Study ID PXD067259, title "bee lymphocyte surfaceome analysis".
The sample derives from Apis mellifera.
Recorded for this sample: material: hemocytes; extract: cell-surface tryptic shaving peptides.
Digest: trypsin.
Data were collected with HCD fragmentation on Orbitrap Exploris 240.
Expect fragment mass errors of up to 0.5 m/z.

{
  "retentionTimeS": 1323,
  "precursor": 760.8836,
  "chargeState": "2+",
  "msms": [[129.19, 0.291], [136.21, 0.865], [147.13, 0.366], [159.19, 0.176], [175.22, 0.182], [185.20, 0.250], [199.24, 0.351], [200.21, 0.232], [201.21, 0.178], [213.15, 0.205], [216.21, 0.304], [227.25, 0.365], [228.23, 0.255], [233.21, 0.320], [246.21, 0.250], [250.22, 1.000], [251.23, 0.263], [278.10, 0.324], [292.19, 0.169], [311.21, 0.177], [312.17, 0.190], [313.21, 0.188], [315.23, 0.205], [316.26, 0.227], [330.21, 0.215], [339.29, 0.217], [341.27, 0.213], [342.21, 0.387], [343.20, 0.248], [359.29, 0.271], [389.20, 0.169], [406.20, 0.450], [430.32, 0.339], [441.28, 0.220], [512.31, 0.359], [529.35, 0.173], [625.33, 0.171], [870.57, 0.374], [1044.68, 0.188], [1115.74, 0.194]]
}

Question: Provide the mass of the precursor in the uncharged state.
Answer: First m/z − 1.00728, then × 2: 1519.753 Da.

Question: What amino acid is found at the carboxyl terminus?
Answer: Residue: lysine (K).

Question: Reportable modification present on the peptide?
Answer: None to report.

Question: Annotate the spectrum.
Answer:
147.13: y1 +K
246.21: y2 +V
359.29: y3 +L
430.32: y4 +A
529.35: y5 +V
870.57: y8 +PDE
1044.68: y10 +SS
1115.74: y11 +A
278.10: b2 +NY
406.20: b3 +Q
129.19: y1-H2O
341.27: y3-H2O
342.21: y3-NH3
389.20: b3-NH3
250.22: a2
136.21: Imm-Y

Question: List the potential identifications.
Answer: NYQASSPDEVALVK [confident]

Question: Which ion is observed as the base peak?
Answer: The signal at m/z 250.22 corresponds to a2, namely the first 2 residues (NY), charge 1+, minus CO.

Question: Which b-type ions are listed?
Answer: b2 and b3.

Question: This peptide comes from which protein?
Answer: Phospholipid-transporting ATPase (LOC413138, A0A7M7GZR3), residues 564 to 577.

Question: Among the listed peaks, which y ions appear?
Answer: y1, y2, y3, y4, y5, y8, y10 and y11.